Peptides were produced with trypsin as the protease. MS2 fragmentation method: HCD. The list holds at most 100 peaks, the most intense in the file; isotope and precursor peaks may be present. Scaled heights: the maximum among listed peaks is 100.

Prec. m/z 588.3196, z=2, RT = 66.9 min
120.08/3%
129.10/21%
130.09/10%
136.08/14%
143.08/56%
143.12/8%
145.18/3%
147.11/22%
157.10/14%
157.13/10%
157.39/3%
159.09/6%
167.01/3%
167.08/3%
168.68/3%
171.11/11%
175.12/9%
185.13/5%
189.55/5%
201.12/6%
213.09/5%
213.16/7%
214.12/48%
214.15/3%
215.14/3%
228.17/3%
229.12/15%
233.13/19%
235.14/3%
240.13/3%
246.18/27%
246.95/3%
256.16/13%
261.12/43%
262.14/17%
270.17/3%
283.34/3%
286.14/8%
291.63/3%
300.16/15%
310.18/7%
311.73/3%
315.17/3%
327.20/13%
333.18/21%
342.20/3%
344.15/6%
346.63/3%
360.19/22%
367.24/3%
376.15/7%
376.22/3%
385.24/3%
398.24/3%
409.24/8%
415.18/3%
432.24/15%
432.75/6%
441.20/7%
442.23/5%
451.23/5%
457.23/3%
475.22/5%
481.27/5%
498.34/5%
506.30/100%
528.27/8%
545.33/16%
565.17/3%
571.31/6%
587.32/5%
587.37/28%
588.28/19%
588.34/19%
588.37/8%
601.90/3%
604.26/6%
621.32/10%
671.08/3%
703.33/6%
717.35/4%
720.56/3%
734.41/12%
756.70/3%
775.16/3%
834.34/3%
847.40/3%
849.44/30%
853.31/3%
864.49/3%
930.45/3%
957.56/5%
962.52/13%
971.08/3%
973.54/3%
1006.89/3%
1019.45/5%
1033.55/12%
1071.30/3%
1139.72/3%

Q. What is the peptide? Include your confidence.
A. [Carbamyl]-VALDLDPYVK (prob. 99%)

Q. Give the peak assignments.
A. 129.10 -> y_1-H2O+; 130.09 -> y_1-NH3+; 136.08 -> Y immonium; 143.08 -> b_1+; 147.11 -> y_1+; 157.13 -> AL-CO internal; 185.13 -> AL internal; 201.12 -> LD-CO internal; 213.09 -> DP internal; 214.12 -> b_2+; 228.17 -> y_2-H2O+; 229.12 -> LD internal; 233.13 -> PY-CO internal; 246.18 -> y_2+; 261.12 -> PY internal; 300.16 -> ALD internal; 327.20 -> b_3+; 342.20 -> LDL internal; 344.15 -> DLD internal; 360.19 -> PYV internal; 376.15 -> DPY internal; 409.24 -> y_3+; 441.20 -> DLDP internal; 442.23 -> b_4+; 457.23 -> LDLD internal; 475.22 -> DPYV internal; 506.30 -> y_4+; 621.32 -> y_5+; 734.41 -> y_6+; 849.44 -> y_7+; 930.45 -> b_8+; 962.52 -> y_8+; 1033.55 -> y_9+

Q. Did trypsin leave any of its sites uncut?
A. There are none.

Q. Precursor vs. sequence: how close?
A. m/z (calc) = 588.3190; error = +1.1 ppm.